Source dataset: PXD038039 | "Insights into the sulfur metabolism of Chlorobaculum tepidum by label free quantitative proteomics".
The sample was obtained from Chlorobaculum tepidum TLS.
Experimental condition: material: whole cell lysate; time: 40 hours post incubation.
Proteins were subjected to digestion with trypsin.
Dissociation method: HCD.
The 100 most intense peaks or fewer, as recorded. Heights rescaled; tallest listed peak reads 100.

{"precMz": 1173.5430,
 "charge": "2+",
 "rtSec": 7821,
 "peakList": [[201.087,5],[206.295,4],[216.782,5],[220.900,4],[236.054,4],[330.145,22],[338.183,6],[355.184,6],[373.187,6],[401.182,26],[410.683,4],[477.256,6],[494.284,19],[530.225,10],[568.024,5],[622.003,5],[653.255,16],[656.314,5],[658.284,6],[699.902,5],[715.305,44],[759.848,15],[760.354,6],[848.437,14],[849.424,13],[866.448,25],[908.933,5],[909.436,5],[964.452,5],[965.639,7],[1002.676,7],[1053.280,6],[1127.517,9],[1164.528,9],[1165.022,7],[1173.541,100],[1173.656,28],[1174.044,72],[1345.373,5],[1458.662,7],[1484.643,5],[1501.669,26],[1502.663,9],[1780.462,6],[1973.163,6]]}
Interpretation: [Gln->pyro-Glu]-QFAAEQGLPNYYDVGTDRYR (confidence 0.90)
Mass error: +0.1 ppm | Bonds covered: 9 of 19 | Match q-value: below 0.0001 | Organism: Chlorobaculum tepidum | Neutral mass: 2345.071 Da
Annotation:
mz,ion
201.087,int(AE)
330.145,b3+
338.183,y2+
373.187,a4+
401.182,b4+
477.256,y3-NH3+
494.284,y3+
530.225,b5+
653.255,int(PNYYD)
658.284,b6+
715.305,b7+
759.848,y12++
760.354,y12++ 13C
848.437,y7-H2O+
849.424,y7-NH3+
866.448,y7+
908.933,y15++
909.436,y15++ 13C
964.452,y8-NH3+
1127.517,y9-NH3+
1164.528,p-H2O++
1165.022,p-H2O++ 13C
1173.541,p++
1174.044,p++ 13C
1501.669,y12-NH3+
1502.663,y12-NH3+ 13C